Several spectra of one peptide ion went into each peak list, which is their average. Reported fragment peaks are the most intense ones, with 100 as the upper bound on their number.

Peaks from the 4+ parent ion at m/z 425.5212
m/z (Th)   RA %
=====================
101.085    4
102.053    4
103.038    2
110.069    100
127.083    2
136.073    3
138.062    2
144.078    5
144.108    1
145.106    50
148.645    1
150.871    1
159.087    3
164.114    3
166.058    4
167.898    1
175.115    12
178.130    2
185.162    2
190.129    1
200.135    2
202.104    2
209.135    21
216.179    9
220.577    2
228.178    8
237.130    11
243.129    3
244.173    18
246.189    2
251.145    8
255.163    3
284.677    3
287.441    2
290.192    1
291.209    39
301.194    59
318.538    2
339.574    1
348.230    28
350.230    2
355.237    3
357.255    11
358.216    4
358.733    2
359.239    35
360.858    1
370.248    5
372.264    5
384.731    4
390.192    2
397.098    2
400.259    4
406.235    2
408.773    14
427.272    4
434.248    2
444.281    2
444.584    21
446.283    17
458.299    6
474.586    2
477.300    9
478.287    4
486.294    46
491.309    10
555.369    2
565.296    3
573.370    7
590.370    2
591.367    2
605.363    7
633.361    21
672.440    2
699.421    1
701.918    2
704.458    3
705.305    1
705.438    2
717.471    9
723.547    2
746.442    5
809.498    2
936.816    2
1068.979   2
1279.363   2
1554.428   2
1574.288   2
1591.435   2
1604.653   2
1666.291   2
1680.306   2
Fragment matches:
* 291.209 = y1 +K(+144.10)
* 348.230 = y2 +G
* 717.471 = y4 +K(+144.10)P
* 359.239 = y4²⁺
* 408.773 = y5²⁺ +V
* 477.300 = y6²⁺ +H
* 318.538 = y6³⁺
* 244.173 = b1 +(+144.10)-V
* 357.255 = b2 +L
* 486.294 = b3 +E
* 633.361 = b4 +F
* 746.442 = b5 +L
* 427.272 = y3-H2O
* 400.259 = y5-NH3²⁺
* 216.179 = a1
* 458.299 = a3
* 605.363 = a4
* 209.135 = HV-CO internal
* 237.130 = HV internal
* 243.129 = LE internal
* 251.145 = LH internal
* 370.248 = K(+144.10)P internal
* 372.264 = VK(+144.10) internal
* 390.192 = LEF internal
* 102.053 = imm(E)
* 110.069 = imm(H)
* 145.106 = whole tag
Assignment: (+144.10)-VLEFLHVK(+144.10)PGK(+144.10)
Confidence: confident
Theoretical neutral mass: 1698.0558 Da
Intensity explained: 65%
Order taken from the database: K8-P9

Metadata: Taxon: Arabidopsis thaliana. Fragmentation mode: HCD.